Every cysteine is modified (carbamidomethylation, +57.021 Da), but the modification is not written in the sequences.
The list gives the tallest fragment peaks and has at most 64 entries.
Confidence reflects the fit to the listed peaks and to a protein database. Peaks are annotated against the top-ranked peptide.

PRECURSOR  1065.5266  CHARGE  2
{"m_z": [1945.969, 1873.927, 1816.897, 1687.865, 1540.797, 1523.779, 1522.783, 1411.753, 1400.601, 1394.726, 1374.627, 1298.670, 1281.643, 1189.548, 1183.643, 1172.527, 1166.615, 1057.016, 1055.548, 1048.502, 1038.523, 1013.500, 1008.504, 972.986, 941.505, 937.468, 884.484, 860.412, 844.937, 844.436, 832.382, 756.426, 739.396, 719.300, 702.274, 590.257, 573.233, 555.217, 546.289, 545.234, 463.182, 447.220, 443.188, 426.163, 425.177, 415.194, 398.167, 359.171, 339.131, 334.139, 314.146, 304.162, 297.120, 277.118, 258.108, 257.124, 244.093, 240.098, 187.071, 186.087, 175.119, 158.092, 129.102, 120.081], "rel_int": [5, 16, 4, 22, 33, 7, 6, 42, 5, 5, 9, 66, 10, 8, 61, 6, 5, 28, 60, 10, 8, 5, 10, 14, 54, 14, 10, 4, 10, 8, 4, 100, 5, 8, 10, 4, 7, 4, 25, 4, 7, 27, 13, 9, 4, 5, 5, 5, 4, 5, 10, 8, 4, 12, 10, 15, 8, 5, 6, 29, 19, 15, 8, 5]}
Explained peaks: {"175.119": "y1 +R", "304.162": "y2 +E", "447.220": "y3 +E[+14.0157]", "546.289": "y4 +V", "756.426": "y6 +PI", "884.484": "y7 +Q", "941.505": "y8 +G", "1055.548": "y9 +N", "1183.643": "y10 +K", "1298.670": "y11 +D", "1411.753": "y12 +L", "1540.797": "y13 +E", "1687.865": "y14 +F", "844.436": "y14 2+", "1816.897": "y15 +E", "1873.927": "y16 +G", "937.468": "y16 2+", "972.986": "y17 2+ +A", "1008.504": "y18 2+ +A", "186.087": "b2 +NA", "257.124": "b3 +A", "314.146": "b4 +G", "443.188": "b5 +E", "590.257": "b6 +F", "719.300": "b7 +E", "832.382": "b8 +L", "1189.548": "b11 +DKN", "1374.627": "b13 +GQ", "739.396": "y6-NH3", "1038.523": "y9-NH3", "1166.615": "y10-NH3", "1281.643": "y11-NH3", "1394.726": "y12-NH3", "1522.783": "y13-H2O", "1523.779": "y13-NH3", "240.098": "b3-NH3", "297.120": "b4-NH3", "425.177": "b5-H2O", "426.163": "b5-NH3", "573.233": "b6-NH3", "702.274": "b7-NH3", "1172.527": "b11-NH3", "158.092": "a2", "415.194": "a5", "1057.016": "precursor-NH3 2+", "187.071": "internal GE", "258.108": "internal AGE", "277.118": "internal EF", "334.139": "internal GEF", "463.182": "internal GEFE", "120.081": "imm(F)", "844.937": "y14 2+ isotope"}
Top hit: NAAGEFELDKNGQPIVE[+14.0157]ER [0.85]; else NAAGEFELDKNGQPIVEE[+14.0157]R [0.05]
The fragments leave the site open.
Mods: methylation on E17 | Formula: C91H144N26O33 | Monoisotopic mass: 2129.0389 Da | Error: -0.1 ppm | Intensity explained: 93% | Bond coverage: 17 of 18 | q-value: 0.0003 | Neutral mass: 2129.039 Da

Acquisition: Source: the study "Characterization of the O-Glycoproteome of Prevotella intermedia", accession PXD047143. Material from Prevotella intermedia ATCC 25611 = DSM 20706 was analysed. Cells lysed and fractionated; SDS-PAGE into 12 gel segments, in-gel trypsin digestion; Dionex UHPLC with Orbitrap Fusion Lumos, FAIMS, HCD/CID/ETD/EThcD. Conditions of this sample: strain: ATCC 25611. The digestion used trypsin. Instrument | Orbitrap Fusion Lumos.